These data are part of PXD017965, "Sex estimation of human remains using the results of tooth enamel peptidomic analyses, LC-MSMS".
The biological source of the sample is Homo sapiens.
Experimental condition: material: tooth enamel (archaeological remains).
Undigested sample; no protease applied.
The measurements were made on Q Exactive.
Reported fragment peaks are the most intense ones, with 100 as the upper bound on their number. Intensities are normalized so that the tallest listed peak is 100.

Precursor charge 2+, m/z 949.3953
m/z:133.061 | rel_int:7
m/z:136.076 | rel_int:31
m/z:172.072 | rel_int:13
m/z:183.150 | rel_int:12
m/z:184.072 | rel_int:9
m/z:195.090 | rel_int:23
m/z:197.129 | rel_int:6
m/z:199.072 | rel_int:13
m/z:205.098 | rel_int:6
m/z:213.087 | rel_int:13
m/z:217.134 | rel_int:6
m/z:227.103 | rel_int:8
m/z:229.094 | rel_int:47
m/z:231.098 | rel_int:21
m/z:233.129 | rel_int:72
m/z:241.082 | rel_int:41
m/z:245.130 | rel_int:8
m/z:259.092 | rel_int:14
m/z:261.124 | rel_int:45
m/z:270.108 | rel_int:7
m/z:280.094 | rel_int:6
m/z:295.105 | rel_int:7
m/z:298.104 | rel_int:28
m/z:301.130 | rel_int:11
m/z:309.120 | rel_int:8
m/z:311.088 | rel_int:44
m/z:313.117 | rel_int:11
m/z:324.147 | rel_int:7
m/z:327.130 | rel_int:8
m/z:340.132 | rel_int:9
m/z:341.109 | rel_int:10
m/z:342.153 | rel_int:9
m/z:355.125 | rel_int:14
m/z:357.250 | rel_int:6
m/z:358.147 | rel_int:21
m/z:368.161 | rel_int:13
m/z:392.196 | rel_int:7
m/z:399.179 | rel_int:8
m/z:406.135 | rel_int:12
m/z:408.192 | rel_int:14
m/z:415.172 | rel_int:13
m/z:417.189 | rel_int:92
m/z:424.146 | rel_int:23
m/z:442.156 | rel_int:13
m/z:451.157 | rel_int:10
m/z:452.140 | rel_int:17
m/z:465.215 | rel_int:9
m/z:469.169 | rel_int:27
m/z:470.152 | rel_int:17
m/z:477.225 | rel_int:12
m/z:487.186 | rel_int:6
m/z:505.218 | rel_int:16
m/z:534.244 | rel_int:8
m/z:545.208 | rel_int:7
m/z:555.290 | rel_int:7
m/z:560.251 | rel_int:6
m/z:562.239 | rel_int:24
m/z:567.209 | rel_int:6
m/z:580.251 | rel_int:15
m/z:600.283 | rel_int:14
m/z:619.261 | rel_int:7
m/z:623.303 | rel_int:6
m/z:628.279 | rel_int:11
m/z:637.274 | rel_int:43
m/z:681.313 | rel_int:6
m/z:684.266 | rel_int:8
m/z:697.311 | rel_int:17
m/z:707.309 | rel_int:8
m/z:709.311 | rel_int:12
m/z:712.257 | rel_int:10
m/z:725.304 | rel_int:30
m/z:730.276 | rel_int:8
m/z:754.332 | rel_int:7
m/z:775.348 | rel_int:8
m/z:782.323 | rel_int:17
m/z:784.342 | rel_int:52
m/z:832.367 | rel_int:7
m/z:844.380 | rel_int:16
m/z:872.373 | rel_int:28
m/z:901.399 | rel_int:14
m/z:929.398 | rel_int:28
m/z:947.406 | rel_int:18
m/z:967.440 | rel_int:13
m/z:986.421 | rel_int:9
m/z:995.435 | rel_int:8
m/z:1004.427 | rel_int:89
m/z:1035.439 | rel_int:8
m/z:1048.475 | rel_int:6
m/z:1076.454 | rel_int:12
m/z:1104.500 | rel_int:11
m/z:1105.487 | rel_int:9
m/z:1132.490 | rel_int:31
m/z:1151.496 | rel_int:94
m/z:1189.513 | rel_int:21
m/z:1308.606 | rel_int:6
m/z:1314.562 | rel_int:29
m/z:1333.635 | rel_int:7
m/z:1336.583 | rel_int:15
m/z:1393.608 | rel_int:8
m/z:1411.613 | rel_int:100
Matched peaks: 136.076 immonium Y; 172.072 int GN; 205.098 y2-H2O; 229.094 int GGN; 231.098 a2; 233.129 int PY-CO; 241.082 b2-H2O; 259.092 b2; 261.124 int PY; 298.104 b3-H2O; 301.130 int YH; 355.125 b4-H2O; 368.161 int YFG; 399.179 y4-H2O; 408.192 int PYF; 415.172 int GYHG; 417.189 y4; 465.215 int PYFG; 469.169 b5-H2O; 470.152 b5-NH3; 505.218 int FGYH; 567.209 b6-NH3; 580.251 y5; 628.279 int PYFGY; 637.274 y6; 775.348 int PYFGYF; 784.342 y7; 947.406 y8; 1004.427 y9; 1151.496 y10; 1314.562 y11; 1411.613 y12
Shortlist: {"EEGGNPYFGYFGYHGFG": "99%"}
Formula: C91H108N20O26; Monoisotopic mass: 1896.7744 Da; Explained intensity: 55%; Cleavages seen: 10 of 16; Protein match: Enamelin (ENAM, Q9NRM1); Species: Homo sapiens; Precursor neutral mass: 1896.776 Da; Stretches of unproven order: G3-N5, H14-G17